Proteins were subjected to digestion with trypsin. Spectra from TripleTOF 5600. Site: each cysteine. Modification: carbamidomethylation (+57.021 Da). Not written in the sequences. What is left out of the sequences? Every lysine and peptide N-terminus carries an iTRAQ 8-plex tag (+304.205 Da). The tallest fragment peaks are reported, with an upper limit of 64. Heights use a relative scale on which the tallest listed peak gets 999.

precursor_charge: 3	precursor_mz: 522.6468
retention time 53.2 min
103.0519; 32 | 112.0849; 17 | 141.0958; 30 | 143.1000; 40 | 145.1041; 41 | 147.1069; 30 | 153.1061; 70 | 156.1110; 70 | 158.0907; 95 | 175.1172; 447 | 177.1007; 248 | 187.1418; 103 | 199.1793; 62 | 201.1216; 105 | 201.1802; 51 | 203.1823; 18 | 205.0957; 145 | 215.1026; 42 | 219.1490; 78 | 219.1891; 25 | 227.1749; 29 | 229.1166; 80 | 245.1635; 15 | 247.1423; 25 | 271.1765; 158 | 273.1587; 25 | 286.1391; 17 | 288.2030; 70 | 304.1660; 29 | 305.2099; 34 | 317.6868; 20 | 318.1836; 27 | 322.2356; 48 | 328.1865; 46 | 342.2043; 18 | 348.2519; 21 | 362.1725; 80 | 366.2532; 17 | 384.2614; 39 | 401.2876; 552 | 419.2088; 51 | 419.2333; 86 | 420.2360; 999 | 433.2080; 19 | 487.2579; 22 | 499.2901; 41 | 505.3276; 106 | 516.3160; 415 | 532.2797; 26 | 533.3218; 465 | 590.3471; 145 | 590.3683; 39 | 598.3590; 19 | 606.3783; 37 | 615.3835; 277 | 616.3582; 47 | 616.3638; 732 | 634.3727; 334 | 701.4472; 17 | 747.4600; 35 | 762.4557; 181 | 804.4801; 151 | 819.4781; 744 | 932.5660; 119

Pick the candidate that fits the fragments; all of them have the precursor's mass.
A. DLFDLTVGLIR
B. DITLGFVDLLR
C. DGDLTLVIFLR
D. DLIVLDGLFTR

DITLGFVDLLR, candidate B. Ion types: b and y; matched: 5 for A, 13 for B, 3 for C and 3 for D.

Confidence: 0.99
Fragment assignments: {"175.1172": "y1", "288.2030": "y2", "401.2876": "y3", "516.3160": "y4", "615.3835": "y5", "762.4557": "y6", "819.4781": "y7", "932.5660": "y8", "420.2360": "b1", "533.3218": "b2", "634.3727": "b3", "747.4600": "b4", "804.4801": "b5", "158.0907": "y1-NH3", "271.1765": "y2-NH3", "384.2614": "y3-NH3", "499.2901": "y4-NH3", "598.3590": "y5-NH3", "616.3582": "b3-H2O", "505.3276": "a2", "606.3783": "a3", "177.1007": "int(GF-CO)", "199.1793": "int(LL-CO)", "201.1216": "int(DL-CO)", "205.0957": "int(GF)", "215.1026": "int(VD)", "219.1490": "int(FV-CO)", "227.1749": "int(LL)", "229.1166": "int(DL)", "247.1423": "int(FV)", "304.1660": "int(GFV)", "318.1836": "int(LGF)", "328.1865": "int(VDL)", "342.2043": "int(DLL)", "362.1725": "int(FVD)", "419.2333": "int(TLGF)"}